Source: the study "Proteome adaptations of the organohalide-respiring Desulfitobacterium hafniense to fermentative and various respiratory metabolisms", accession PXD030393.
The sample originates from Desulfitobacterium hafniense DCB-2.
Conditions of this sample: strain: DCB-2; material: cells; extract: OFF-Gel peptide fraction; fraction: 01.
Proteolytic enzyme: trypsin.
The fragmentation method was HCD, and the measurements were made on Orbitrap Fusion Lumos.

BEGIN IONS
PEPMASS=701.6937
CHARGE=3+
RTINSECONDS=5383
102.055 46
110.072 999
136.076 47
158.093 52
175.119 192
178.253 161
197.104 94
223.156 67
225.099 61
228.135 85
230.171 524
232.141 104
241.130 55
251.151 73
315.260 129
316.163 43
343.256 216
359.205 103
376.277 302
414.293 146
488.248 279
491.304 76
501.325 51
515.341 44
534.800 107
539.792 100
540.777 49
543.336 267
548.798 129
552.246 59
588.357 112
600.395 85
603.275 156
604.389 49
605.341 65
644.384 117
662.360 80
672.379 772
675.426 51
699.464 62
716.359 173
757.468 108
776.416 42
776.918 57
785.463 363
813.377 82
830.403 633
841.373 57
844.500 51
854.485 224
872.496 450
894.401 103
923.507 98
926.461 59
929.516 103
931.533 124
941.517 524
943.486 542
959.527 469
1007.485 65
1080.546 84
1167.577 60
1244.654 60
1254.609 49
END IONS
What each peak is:
| m/z | ion |
|---|---|
| 175.12 | y1 |
| 552.25 | y4 |
| 894.40 | y7 |
| 1007.49 | y8 |
| 343.26 | b1 |
| 414.29 | b2 |
| 543.34 | b3 |
| 672.38 | b4 |
| 785.46 | b5 |
| 872.50 | b6 |
| 959.53 | b7 |
| 548.80 | b8 2+ |
| 605.34 | b9 2+ |
| 662.36 | b10 2+ |
| 776.42 | b12 2+ |
| 158.09 | y1-NH3 |
| 359.21 | y3-CH4SO |
| 488.25 | y4-CH4SO |
| 603.28 | y5-CH4SO |
| 716.36 | y6-CH4SO |
| 830.40 | y7-CH4SO |
| 943.49 | y8-CH4SO |
| 1080.55 | y9-CH4SO |
| 1167.58 | y10-CH4SO |
| 1254.61 | y11-CH4SO |
| 854.49 | b6-H2O |
| 941.52 | b7-H2O |
| 539.79 | b8-H2O 2+ |
| 315.26 | a1 |
| 515.34 | a3 |
| 644.38 | a4 |
| 757.47 | a5 |
| 844.50 | a6 |
| 931.53 | a7 |
| 197.10 | int(SH-CO) |
| 223.16 | int(HL-CO) |
| 225.10 | int(SH) |
| 228.14 | int(LN) |
| 251.15 | int(HL) |
| 102.06 | E immonium |
| 110.07 | H immonium |
| 230.17 | tag ion |
| 776.92 | b12 2+ 13C |
Matches:
1. (+229.16)-LAEELSSHLNIDETM(+15.99)R, 99%
Formula: C85[13C]4H148N23[15N]O32S
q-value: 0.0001
From protein: Methyltransferase type 11 (Dhaf_1942, B8FR67)
Observed mass: 2102.059 Da
Residues whose order the peaks leave open: I11-D12, E13-M15